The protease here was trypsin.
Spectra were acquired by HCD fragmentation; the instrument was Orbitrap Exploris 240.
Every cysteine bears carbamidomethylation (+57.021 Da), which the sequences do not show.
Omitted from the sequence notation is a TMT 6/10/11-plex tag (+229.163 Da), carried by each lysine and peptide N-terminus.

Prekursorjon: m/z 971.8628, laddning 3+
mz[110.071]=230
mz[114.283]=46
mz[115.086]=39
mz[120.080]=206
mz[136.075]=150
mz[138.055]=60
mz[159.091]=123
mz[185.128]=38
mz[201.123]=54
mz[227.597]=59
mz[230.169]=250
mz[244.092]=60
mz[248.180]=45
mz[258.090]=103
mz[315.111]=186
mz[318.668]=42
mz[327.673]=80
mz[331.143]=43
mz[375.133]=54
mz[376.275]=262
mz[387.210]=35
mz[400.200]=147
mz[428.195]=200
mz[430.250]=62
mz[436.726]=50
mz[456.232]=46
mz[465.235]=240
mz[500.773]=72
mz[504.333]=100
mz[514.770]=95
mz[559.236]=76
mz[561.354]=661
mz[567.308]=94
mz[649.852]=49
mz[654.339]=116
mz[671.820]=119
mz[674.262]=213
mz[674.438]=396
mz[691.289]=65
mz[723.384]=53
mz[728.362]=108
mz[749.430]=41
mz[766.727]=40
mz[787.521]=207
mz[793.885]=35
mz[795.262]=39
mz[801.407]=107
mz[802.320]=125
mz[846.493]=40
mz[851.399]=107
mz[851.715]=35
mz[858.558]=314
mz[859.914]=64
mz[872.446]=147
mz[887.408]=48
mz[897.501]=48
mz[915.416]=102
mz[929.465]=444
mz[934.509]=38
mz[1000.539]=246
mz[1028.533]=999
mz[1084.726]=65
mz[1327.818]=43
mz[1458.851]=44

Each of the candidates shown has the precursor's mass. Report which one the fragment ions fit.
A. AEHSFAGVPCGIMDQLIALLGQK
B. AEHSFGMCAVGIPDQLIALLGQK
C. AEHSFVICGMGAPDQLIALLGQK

Candidate A.

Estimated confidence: 0.99
Peak annotations: 110.071 immonium H, 120.080 immonium F, 185.128 internal IA, 230.169 whole tag, 244.092 internal DQ, 258.090 internal PC, 315.111 internal PCG, 318.668 b4-H2O^2, 327.673 b4^2, 331.143 internal CGI, 375.133 internal MDQ, 376.275 y1, 428.195 internal PCGI, 430.250 b2, 436.726 b6^2, 456.232 b7-H2O^2, 465.235 b7^2, 504.333 y2, 514.770 b8^2, 559.236 internal PCGIM, 561.354 y3, 567.308 b3, 654.339 b4, 671.820 b11^2, 674.262 internal PCGIMD, 674.438 y4, 728.362 b12^2, 787.521 y5, 793.885 b13^2, 801.407 b5, 851.399 b14^2, 858.558 y6, 872.446 b6, 929.465 b7, 934.509 y15-H2O^2, 1000.539 a8, 1028.533 b8, 1084.726 y8, 1327.818 y10, 1458.851 y11